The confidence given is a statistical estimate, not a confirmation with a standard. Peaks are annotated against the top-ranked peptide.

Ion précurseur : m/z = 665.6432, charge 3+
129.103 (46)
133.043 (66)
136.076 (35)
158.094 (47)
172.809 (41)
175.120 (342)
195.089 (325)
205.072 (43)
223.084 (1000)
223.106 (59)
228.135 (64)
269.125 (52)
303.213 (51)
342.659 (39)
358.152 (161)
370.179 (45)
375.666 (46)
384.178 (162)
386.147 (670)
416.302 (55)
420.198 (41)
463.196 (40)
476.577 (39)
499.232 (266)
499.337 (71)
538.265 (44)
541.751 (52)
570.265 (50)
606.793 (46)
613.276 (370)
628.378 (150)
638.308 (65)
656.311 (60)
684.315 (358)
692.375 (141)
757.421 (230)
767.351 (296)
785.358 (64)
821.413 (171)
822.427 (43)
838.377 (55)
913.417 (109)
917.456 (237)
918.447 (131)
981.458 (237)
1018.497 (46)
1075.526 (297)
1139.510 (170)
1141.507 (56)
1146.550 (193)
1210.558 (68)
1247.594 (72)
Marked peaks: 175.12 is y1, 303.21 is y2, 416.30 is y3, 692.38 is y5, 821.41 is y6, 981.46 is y7, 541.75 is y8^2, 1139.51 is y9, 570.27 is y9^2, 1210.56 is y10, 656.31 is y11^2, 223.08 is b2, 386.15 is b3, 499.23 is b4, 613.28 is b5, 684.32 is b6, 342.66 is b6^2, 785.36 is b7, 913.42 is b9, 158.09 is y1-17, 499.34 is y4-64, 628.38 is y5-64, 757.42 is y6-64, 917.46 is y7-64, 1018.50 is y8-64, 1075.53 is y9-64, 538.27 is y9-64^2, 205.07 is b2-18, 767.35 is b7-18, 384.18 is b7-18^2, 838.38 is b8-18, 195.09 is a2, 358.15 is a3, 228.14 is int(LN), 133.04 is imm. C(cam), 136.08 is imm. Y
Leading candidate: [Formyl]-GHYLNATAGTC[Carbamidomethyl]EEM[Oxidation]IKR, probability 45%; else [Formyl]-GHYLNATAGTC[Carbamidomethyl]EEM[Oxidation]LKR, probability 45%
I/L variants: identical fragment masses.
Neutral mass: 1993.908 Da

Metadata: Source species: Arabidopsis thaliana. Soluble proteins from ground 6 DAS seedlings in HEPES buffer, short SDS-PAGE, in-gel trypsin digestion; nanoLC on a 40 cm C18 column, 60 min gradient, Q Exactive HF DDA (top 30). Conditions of this sample: strain: Col-0; genotype: wild type; material: seedlings (cotyledons); treatment: none (no lincomycin); time: 6 days after sowing; extract: soluble protein fraction. Digestion enzyme: trypsin.